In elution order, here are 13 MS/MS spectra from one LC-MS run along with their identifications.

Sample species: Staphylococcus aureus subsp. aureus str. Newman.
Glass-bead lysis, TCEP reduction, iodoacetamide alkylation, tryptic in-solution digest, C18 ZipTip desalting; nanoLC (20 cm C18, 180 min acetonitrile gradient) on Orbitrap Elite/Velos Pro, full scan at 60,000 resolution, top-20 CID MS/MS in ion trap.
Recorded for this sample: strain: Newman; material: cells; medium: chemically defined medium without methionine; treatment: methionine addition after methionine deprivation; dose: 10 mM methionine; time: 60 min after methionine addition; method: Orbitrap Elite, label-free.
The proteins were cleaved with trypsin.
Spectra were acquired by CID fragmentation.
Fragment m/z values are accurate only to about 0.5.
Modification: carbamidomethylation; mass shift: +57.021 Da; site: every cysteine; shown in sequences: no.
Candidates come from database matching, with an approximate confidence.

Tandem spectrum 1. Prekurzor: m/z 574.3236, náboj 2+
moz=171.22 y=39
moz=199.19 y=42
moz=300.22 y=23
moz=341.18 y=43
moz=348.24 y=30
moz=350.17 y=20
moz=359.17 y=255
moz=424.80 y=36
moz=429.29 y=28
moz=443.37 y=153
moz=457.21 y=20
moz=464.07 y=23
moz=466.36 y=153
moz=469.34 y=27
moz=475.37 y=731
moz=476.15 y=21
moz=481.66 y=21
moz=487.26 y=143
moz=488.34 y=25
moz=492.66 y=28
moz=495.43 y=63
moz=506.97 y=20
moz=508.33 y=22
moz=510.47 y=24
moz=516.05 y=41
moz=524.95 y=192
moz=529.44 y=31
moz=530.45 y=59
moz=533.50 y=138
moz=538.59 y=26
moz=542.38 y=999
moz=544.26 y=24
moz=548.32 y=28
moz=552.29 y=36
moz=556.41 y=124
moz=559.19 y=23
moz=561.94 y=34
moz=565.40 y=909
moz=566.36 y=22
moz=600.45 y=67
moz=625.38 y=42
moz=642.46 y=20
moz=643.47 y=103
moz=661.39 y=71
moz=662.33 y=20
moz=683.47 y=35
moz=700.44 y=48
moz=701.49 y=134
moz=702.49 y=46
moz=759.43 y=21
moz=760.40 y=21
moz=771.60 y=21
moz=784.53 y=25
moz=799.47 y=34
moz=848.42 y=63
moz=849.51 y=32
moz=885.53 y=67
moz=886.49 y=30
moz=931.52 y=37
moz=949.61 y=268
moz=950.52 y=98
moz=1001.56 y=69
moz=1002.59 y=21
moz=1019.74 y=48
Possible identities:
- VVTM[+15.9949]TIKPDK (99%)
Taxon: Staphylococcus aureus
Stretches of unproven order: P8-D9
Matched peaks:
  359.17 y3
  487.26 y4
  600.45 y5
  701.49 y6
  848.42 y7
  424.80 y7 2+
  949.61 y8
  475.37 y8 2+
  524.95 y9 2+
  199.19 b2
  300.22 b3
  548.32 b5
  661.39 b6
  1001.56 b9
  341.18 y3-H2O
  469.34 y4-H2O
  683.47 y6-H2O
  931.52 y8-H2O
  466.36 y8-H2O 2+
  429.29 b4-H2O
  643.47 b6-H2O
  171.22 a2
  565.40 precursor-H2O 2+
  488.34 y4 isotope
  662.33 b6 isotope
  702.49 y6 isotope
  849.51 y7 isotope
  950.52 y8 isotope
  1002.59 b9 isotope

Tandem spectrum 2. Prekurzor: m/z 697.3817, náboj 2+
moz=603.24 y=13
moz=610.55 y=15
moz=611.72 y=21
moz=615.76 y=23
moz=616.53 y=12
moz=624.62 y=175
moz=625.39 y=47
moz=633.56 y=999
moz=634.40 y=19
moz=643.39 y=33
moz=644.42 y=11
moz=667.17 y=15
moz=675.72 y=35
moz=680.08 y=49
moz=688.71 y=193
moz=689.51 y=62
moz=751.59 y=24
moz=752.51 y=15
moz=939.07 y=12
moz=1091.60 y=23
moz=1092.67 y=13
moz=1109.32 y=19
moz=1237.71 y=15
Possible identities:
- RGGGVSETFTVRK (90%)
Taxon: Staphylococcus aureus
Stretches of unproven order: R1-E7, T8-V11
Matched peaks:
  751.59 y6
  643.39 b7
  1091.60 b11
  624.62 b12 2+
  633.56 y5-NH3
  688.71 precursor-H2O 2+
  634.40 y5-NH3 isotope
  644.42 b7 isotope
  752.51 y6 isotope
  1092.67 b11 isotope

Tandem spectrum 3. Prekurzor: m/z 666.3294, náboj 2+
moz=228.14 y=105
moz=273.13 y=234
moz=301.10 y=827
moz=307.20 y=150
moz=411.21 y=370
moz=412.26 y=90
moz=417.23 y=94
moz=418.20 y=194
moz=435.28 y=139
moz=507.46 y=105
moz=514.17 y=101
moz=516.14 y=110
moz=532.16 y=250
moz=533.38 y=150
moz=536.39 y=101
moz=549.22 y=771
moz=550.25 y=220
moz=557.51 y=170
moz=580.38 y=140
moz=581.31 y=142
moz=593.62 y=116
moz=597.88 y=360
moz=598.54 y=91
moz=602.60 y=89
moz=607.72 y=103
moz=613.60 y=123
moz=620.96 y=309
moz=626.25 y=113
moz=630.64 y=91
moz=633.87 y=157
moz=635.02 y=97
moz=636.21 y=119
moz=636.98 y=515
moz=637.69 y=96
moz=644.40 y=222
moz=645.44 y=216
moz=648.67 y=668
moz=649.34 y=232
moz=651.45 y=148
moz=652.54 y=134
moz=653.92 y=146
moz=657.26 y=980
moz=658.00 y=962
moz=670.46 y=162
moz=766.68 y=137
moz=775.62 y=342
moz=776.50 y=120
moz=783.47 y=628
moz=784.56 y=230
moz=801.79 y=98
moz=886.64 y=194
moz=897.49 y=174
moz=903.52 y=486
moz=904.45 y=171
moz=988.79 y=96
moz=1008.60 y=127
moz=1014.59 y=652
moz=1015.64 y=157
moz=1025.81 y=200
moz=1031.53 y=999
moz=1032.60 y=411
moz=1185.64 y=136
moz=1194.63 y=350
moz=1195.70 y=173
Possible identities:
- HYQQLINQCK (99%)
Taxon: Staphylococcus aureus
Stretches of unproven order: none
Matched peaks:
  307.20 y2
  435.28 y3
  549.22 y4
  775.62 y6
  903.52 y7
  1031.53 y8
  1194.63 y9
  597.88 y9 2+
  301.10 b2
  557.51 b4
  670.46 b5
  783.47 b6
  897.49 b7
  1185.64 b9
  417.23 y3-H2O
  418.20 y3-NH3
  411.21 b3-H2O
  1008.60 b8-NH3
  273.13 a2
  657.26 precursor-H2O 2+
  550.25 y4 isotope
  776.50 y6 isotope
  784.56 b6 isotope
  904.45 y7 isotope
  1032.60 y8 isotope
  1195.70 y9 isotope

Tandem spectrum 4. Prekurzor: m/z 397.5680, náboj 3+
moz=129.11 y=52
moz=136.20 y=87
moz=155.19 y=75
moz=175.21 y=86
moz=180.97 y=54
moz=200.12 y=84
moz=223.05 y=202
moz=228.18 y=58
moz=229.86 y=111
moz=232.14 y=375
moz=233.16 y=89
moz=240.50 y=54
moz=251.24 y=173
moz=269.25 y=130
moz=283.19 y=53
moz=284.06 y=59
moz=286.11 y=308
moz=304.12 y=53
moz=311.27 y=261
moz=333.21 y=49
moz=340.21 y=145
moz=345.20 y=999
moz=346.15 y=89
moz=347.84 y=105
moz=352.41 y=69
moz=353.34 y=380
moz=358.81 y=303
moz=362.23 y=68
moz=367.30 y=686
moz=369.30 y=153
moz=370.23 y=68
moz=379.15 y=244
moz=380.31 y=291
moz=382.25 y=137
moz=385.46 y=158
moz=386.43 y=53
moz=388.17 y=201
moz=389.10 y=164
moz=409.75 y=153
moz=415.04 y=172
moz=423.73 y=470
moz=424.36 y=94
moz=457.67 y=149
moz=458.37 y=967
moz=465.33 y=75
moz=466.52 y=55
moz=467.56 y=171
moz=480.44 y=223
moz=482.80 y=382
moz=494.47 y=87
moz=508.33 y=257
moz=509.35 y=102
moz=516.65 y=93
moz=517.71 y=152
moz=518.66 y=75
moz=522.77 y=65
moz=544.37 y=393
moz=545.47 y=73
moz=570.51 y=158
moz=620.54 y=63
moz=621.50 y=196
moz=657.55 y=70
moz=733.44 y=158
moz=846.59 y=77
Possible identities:
- AKEQLYLIGR (99%)
Taxon: Staphylococcus aureus
Stretches of unproven order: A1-K2, E3-L5
Matched peaks:
  175.21 y1
  232.14 y2
  345.20 y3
  458.37 y4
  621.50 y5
  200.12 b2
  570.51 b5
  286.11 b5 2+
  733.44 b6
  367.30 b6 2+
  846.59 b7
  423.73 b7 2+
  480.44 b8 2+
  311.27 y5 2+ or b3-H2O
  136.20 imm(Y)

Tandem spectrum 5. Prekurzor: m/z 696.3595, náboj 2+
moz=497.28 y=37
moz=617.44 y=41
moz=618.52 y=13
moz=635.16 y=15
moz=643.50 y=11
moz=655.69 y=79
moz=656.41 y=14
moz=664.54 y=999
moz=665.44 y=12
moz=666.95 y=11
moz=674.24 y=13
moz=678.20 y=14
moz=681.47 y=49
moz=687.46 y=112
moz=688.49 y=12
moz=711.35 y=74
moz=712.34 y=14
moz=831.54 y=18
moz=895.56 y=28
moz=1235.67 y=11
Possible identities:
- RPQDVDM[+15.9949]VIFR (90%)
Taxon: Staphylococcus aureus
Stretches of unproven order: R1-D4, V5-D6, M7-R11
Matched peaks:
  681.47 y5
  895.56 y7
  497.28 b4
  711.35 b6
  664.54 y5-NH3
  687.46 precursor-H2O 2+
  665.44 y5-NH3 isotope
  712.34 b6 isotope

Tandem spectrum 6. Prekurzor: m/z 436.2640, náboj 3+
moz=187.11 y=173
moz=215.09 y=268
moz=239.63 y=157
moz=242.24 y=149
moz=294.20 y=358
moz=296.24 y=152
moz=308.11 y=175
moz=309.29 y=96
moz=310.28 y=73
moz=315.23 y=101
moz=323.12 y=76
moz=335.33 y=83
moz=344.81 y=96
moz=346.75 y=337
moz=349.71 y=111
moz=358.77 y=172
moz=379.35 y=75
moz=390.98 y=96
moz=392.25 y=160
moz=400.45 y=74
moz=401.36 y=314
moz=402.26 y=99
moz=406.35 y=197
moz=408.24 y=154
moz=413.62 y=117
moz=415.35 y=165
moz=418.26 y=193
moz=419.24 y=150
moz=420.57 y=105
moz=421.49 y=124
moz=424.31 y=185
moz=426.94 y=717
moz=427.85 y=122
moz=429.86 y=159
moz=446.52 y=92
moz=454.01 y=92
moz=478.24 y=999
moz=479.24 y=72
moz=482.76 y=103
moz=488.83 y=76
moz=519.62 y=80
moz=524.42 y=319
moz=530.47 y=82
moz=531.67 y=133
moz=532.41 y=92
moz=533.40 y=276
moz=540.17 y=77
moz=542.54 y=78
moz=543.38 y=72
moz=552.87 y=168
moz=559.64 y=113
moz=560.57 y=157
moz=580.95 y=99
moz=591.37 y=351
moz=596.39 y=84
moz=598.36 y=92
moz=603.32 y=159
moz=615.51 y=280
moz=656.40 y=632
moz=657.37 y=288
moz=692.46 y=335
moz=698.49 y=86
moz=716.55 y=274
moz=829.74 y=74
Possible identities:
- LKPYITIYAPK (99%)
Stretches of unproven order: L1-K2, P3-I5
Matched peaks:
  315.23 y3
  478.24 y4
  591.37 y5
  296.24 y5 2+
  692.46 y6
  346.75 y6 2+
  533.40 y9 2+
  242.24 b2
  615.51 b5
  716.55 b6
  358.77 b6 2+
  829.74 b7
  415.35 b7 2+
  532.41 b9 2+
  580.95 b10 2+
  479.24 y4 isotope

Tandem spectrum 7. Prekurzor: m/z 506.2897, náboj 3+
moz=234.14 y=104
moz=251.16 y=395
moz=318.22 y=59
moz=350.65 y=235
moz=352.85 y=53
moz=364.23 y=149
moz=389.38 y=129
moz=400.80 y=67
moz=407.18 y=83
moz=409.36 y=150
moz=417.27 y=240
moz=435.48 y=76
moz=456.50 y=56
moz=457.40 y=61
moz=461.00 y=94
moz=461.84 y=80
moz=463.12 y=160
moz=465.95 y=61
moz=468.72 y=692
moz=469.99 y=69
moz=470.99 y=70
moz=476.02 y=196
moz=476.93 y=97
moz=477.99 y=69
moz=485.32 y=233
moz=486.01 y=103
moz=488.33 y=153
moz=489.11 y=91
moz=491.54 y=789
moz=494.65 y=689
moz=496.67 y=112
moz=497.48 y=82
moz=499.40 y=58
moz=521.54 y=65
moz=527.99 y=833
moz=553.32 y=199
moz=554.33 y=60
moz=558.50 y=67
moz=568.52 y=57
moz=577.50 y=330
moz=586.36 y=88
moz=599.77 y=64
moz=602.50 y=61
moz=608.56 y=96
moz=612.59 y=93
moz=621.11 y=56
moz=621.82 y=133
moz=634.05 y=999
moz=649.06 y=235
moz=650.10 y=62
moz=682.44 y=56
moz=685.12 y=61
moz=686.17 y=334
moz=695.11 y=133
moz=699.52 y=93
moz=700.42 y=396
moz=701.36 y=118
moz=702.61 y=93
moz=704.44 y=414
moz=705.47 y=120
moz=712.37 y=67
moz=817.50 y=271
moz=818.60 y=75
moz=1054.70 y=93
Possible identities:
- LHLVPSGIFYKDK (99%)
Taxon: Staphylococcus aureus
Stretches of unproven order: P5-G7, Y10-D12
Matched peaks:
  553.32 y4
  700.42 y5
  350.65 y5 2+
  407.18 y6 2+
  1054.70 y9
  527.99 y9 2+
  577.50 y10 2+
  634.05 y11 2+
  702.61 y12 2+
  468.72 y12 3+
  251.16 b2
  364.23 b3
  704.44 b7
  352.85 b7 2+
  817.50 b8
  409.36 b8 2+
  686.17 b12 2+
  682.44 y5-H2O
  568.52 y10-H2O 2+
  554.33 y4 isotope
  701.36 y5 isotope
  705.47 b7 isotope
  818.60 b8 isotope

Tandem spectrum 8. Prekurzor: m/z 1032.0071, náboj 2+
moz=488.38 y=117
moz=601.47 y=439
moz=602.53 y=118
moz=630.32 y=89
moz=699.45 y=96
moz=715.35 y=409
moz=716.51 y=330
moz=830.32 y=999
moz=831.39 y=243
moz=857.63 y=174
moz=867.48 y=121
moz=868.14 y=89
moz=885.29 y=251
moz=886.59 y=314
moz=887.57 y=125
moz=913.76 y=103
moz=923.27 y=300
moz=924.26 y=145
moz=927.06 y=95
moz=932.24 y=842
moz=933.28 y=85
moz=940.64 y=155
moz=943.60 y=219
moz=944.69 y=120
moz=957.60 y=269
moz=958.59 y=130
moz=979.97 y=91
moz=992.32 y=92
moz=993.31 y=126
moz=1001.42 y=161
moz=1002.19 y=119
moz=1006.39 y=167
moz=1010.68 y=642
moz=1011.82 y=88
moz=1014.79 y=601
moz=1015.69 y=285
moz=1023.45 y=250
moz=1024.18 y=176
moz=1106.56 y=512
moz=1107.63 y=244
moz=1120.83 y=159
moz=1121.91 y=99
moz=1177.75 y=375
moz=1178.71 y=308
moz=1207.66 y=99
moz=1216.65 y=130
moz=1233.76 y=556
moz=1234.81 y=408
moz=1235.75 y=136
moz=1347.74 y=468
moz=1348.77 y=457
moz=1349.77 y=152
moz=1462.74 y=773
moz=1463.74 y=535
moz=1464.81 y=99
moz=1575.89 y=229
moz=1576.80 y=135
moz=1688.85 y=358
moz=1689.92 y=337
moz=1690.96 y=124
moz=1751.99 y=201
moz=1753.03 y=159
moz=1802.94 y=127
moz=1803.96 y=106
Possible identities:
- AEERNDDLYAGIDLINNK (99%)
Taxon: Staphylococcus aureus
Stretches of unproven order: A1-E2, R4-D6, G11-I12, N17-K18
Matched peaks:
  488.38 y4
  601.47 y5
  716.51 y6
  886.59 y8
  957.60 y9
  1120.83 y10
  1233.76 y11
  1348.77 y12
  867.48 y15 2+
  932.24 y16 2+
  715.35 b6
  830.32 b7
  943.60 b8
  1106.56 b9
  1347.74 b12
  1462.74 b13
  1575.89 b14
  1688.85 b15
  1802.94 b16
  699.45 y6-NH3
  940.64 y9-NH3
  1216.65 b11-H2O
  602.53 y5 isotope
  831.39 b7 isotope
  887.57 y8 isotope
  944.69 b8 isotope
  958.59 y9 isotope
  1107.63 b9 isotope
  1121.91 y10 isotope
  1234.81 y11 isotope
  1349.77 y12 isotope
  1576.80 b14 isotope
  1689.92 b15 isotope
  1803.96 b16 isotope

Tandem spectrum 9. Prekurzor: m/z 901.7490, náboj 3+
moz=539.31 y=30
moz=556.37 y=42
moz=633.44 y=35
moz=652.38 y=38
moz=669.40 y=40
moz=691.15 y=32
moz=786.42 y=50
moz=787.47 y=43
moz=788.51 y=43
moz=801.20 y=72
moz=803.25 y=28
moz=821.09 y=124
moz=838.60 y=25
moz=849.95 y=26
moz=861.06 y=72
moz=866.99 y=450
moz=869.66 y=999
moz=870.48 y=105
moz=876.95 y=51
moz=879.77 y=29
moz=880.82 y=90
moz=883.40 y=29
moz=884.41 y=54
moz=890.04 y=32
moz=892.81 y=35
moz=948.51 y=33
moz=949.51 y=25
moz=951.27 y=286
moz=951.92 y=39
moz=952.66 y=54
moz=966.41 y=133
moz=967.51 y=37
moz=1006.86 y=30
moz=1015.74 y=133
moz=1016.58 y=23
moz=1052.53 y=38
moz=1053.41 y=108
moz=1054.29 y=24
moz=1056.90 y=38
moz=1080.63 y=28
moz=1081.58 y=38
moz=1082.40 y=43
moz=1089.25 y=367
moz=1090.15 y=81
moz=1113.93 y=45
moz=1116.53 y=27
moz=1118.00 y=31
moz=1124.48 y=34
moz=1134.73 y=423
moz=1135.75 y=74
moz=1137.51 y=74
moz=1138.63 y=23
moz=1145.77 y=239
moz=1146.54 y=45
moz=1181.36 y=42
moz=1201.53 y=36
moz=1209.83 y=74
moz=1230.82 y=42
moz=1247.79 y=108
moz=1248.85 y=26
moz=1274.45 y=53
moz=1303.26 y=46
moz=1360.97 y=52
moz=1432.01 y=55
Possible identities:
- VGEQLM[+15.9949]EYPPYDKGEPFYAYYK (99%)
Taxon: Staphylococcus aureus
Stretches of unproven order: V1-Q4, P10-K13, G14-E15, P16-K22
Matched peaks:
  1137.51 y9
  821.09 y13 2+
  869.66 y14 2+
  1015.74 y16 2+
  1089.25 y17 2+
  1145.77 y18 2+
  803.25 b7
  966.41 b8
  876.95 b15 2+
  1247.79 y10-H2O
  951.27 y15 2+ or y7
  967.51 b8 isotope
  1138.63 y9 isotope
  1248.85 y10-H2O isotope

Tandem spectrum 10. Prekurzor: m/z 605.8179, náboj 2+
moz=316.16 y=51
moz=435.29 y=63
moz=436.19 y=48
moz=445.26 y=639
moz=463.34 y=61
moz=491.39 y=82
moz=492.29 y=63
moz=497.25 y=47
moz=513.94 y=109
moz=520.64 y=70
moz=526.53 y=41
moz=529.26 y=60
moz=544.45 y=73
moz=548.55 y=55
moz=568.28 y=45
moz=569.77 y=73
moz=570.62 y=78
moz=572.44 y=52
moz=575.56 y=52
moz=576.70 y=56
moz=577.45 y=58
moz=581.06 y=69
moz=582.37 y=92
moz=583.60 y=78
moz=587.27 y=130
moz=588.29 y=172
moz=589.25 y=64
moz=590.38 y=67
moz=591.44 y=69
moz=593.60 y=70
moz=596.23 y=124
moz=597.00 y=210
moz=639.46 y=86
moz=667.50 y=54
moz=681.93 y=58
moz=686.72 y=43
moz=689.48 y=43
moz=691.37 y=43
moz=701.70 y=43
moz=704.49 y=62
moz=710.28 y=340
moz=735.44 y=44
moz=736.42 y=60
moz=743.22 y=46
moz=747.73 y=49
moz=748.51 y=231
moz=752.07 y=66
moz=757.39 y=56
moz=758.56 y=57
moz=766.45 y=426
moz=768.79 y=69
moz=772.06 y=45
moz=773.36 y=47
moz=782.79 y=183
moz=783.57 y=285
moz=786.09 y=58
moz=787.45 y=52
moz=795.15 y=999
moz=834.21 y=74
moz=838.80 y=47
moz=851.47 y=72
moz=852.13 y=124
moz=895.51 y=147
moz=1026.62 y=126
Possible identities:
- AIMFFGVPNSK (99%)
Stretches of unproven order: A1-I2, F5-G6, P8-K11
Matched peaks:
  445.26 y4
  544.45 y5
  748.51 y7
  895.51 y8
  1026.62 y9
  513.94 y9 2+
  316.16 b3
  463.34 b4
  667.50 b6
  766.45 b7
  435.29 a4
  582.37 a5
  597.00 precursor-H2O 2+

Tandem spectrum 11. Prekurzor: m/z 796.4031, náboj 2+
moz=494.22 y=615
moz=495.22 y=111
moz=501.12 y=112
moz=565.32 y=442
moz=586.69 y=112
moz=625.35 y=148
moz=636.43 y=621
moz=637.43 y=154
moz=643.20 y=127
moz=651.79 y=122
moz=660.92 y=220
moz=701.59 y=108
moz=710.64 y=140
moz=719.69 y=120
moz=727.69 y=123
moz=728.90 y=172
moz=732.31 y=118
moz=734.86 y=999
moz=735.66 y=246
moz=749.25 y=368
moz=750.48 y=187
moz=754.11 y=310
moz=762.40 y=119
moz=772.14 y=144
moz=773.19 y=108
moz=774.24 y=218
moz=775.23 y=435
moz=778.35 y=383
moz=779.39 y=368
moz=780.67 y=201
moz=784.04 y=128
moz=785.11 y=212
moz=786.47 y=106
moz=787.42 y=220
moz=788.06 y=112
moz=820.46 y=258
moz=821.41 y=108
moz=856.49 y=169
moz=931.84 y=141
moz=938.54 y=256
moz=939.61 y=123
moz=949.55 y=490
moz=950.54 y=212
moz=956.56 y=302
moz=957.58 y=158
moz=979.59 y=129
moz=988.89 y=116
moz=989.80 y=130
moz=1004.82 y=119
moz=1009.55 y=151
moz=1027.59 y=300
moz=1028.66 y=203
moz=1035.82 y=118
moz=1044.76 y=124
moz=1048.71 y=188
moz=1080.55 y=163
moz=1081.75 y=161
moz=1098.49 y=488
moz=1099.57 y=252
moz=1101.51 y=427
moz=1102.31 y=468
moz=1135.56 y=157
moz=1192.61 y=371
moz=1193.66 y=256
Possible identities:
- GDVQGSVEALAASLM[+15.9949]K (99%)
Taxon: Staphylococcus aureus
Stretches of unproven order: G1-D2, S13-K16
Matched peaks:
  494.22 y4
  565.32 y5
  636.43 y6
  749.25 y7
  820.46 y8
  949.55 y9
  1048.71 y10
  1135.56 y11
  1192.61 y12
  660.92 y13 2+
  710.64 y14 2+
  643.20 b7
  956.56 b10
  1027.59 b11
  1098.49 b12
  625.35 b7-H2O
  938.54 b10-H2O
  1009.55 b11-H2O
  1080.55 b12-H2O
  787.42 precursor-H2O 2+
  495.22 y4 isotope
  637.43 y6 isotope
  821.41 y8 isotope
  939.61 b10-H2O isotope
  950.54 y9 isotope
  957.58 b10 isotope
  1028.66 b11 isotope
  1099.57 b12 isotope
  1193.66 y12 isotope

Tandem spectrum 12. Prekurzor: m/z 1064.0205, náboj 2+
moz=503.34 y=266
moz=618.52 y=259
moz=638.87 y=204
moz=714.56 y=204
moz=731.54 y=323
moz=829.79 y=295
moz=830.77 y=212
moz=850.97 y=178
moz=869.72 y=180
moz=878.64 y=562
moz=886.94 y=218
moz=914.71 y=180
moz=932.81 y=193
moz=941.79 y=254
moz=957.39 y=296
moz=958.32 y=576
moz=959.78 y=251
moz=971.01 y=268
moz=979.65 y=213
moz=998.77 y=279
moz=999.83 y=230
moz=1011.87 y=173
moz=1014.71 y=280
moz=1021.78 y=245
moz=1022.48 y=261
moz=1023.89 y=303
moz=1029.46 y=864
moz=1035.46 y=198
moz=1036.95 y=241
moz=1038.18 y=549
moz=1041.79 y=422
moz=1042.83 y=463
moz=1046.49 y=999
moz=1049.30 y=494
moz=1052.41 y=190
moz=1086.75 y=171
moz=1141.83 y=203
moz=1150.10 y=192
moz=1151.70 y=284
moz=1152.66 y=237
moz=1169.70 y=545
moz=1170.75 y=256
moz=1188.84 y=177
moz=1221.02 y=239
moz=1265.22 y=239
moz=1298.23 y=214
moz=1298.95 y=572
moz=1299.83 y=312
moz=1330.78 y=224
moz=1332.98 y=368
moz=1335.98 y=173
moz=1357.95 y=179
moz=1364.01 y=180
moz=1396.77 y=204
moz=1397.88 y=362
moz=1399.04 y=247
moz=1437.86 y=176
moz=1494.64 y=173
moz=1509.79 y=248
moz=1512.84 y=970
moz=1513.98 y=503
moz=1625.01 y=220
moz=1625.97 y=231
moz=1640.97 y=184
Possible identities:
- VNSWKDVEQYFLDNIEK (99%)
Taxon: Staphylococcus aureus
Stretches of unproven order: N2-W4, N14-K17
Matched peaks:
  503.34 y4
  618.52 y5
  731.54 y6
  878.64 y7
  1041.79 y8
  1169.70 y9
  1298.95 y10
  1397.88 y11
  1512.84 y12
  1640.97 y13
  1014.71 y16 2+
  829.79 b7
  1086.75 b9
  1396.77 b11
  1509.79 b12
  1625.01 b13
  714.56 y6-NH3
  1151.70 y9-H2O
  1152.66 y9-H2O isotope
  1170.75 y9 isotope
  1299.83 y10 isotope
  1399.04 y11 isotope
  1513.98 y12 isotope
  1625.97 b13 isotope

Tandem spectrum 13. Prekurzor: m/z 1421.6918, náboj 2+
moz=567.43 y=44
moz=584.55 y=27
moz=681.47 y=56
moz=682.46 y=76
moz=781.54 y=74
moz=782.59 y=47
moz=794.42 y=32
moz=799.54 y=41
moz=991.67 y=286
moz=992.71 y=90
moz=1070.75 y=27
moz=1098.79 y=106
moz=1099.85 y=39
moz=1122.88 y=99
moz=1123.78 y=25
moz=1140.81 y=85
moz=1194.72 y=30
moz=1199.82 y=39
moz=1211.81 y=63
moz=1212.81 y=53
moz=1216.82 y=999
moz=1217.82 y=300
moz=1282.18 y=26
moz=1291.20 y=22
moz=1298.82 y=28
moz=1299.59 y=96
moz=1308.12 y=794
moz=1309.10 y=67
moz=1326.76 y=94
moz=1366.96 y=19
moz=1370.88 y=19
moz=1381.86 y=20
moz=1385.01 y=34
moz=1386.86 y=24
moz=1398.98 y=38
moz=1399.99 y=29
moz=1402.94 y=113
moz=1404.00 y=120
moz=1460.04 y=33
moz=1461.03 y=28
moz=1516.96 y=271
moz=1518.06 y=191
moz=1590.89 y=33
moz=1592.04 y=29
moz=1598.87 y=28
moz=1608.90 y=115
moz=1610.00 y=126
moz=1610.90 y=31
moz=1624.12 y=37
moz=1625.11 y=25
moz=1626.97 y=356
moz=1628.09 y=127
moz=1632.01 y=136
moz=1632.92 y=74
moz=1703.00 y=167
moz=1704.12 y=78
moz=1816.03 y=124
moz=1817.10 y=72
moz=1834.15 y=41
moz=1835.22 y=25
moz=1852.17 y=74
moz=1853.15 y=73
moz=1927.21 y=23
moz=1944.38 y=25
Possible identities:
- EVPQNMLSQLADGGWPQPIVDAYGEK (99%)
Taxon: Staphylococcus aureus
Stretches of unproven order: E1-V2, P3-Q9, P16-Q17, P18-I19, V20-D21, A22-K26
Matched peaks:
  567.43 y5
  781.54 y7
  991.67 y9
  1216.82 y11
  1402.94 y12
  1460.04 y13
  1516.96 y14
  1632.01 y15
  1703.00 y16
  1816.03 y17
  1308.12 y24 2+
  1140.81 b10
  1211.81 b11
  1326.76 b12
  1626.97 b15
  1852.17 b17
  1199.82 y11-NH3
  1385.01 y12-H2O
  1927.21 y18-NH3
  681.47 b6-H2O
  794.42 b7-H2O
  1122.88 b10-H2O
  1194.72 b11-NH3
  1366.96 b13-NH3
  1608.90 b15-H2O
  1610.00 b15-NH3
  1834.15 b17-H2O
  1298.82 a12
  1598.87 a15
  782.59 y7 isotope
  992.71 y9 isotope
  1212.81 b11 isotope
  1217.82 y11 isotope
  1404.00 y12 isotope
  1461.03 y13 isotope
  1518.06 y14 isotope
  1610.90 b15-NH3 isotope
  1628.09 b15 isotope
  1632.92 y15 isotope
  1704.12 y16 isotope
  1817.10 y17 isotope
  1835.22 b17-H2O isotope
  1853.15 b17 isotope